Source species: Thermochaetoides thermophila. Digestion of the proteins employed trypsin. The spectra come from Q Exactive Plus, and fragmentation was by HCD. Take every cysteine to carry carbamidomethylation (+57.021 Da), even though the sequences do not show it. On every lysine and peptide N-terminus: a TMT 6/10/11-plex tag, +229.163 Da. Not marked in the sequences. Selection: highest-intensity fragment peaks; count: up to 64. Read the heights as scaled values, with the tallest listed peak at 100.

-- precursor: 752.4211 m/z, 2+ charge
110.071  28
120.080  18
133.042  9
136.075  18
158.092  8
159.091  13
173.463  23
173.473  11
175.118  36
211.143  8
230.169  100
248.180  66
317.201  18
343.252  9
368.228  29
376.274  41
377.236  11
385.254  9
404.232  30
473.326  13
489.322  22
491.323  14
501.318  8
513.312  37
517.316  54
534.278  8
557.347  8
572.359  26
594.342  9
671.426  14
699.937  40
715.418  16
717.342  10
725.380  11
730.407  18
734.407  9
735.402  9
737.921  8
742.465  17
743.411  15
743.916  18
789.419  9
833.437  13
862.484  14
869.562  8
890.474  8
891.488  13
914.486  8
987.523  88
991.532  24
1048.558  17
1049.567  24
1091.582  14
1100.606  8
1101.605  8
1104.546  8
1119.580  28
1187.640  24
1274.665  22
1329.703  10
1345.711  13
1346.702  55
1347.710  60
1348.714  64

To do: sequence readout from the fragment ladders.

A precursor at m/z 752.4211 with charge 2+ means a neutral mass of 1502.828 Da.

y ions, from the C-terminus, starting at water plus a proton (19.018):
y1 175.118: +156.100 = R
y3 385.254: +210.136 = a gap that may be L/I + P (this step gives no order)
y ion 513.312: +128.058 = a gap that may be Q, or A + G (this step gives no order)
y ion 789.419: +276.107 = a gap that may be E + F (this step gives no order)
y ion 890.474: +101.055 = T
y ion 987.523: +97.049 = P
y ion 1100.606: +113.083 = L/I
y ion 1187.640: +87.034 = S
Remaining mass between the last y ion and MH+: 316.19 = S with the terminal +229.16

Reading the b ions from the N-terminus, with a proton (1.007) as the start:
b1 317.201: +316.194 = S with the terminal +229.16
b2 404.232: +87.031 = S
b3 517.316: +113.084 = L/I
b5 715.418: +198.102 = a gap that may be P + T (this step gives no order)
b6 862.484: +147.066 = F
b7 991.532: +129.048 = E
b8 1048.558: +57.026 = G
b9 1119.580: +71.022 = A
b11 1329.703: +210.123 = a gap that may be L/I + P (this step gives no order)
From the last b ion to the whole peptide (MH+, less water): 156.12 = R

Putting the steps together: SSLPTFEGA[gap 210.123]R. This is not a full sequence. L = Leu or Ile.

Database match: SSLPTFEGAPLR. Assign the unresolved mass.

210.123 = PL (calculated 210.137)
The peptide's calculated mass is 1502.830 Da.

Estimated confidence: 99%
Annotation:
  120.080 F immonium
  158.092 y1-NH3
  175.118 y1
  230.169 cleaved tag
  317.201 b1
  368.228 y3-NH3
  385.254 y3
  404.232 b2
  489.322 a3
  513.312 y5
  517.316 b3
  715.418 b5
  743.411 precursor-H2O²⁺
  743.916 precursor-NH3²⁺
  789.419 y7
  862.484 b6
  890.474 y8
  987.523 y9
  991.532 b7
  1048.558 b8
  1091.582 a9
  1100.606 y10
  1101.605 y10 iso1
  1119.580 b9
  1187.640 y11
  1329.703 b11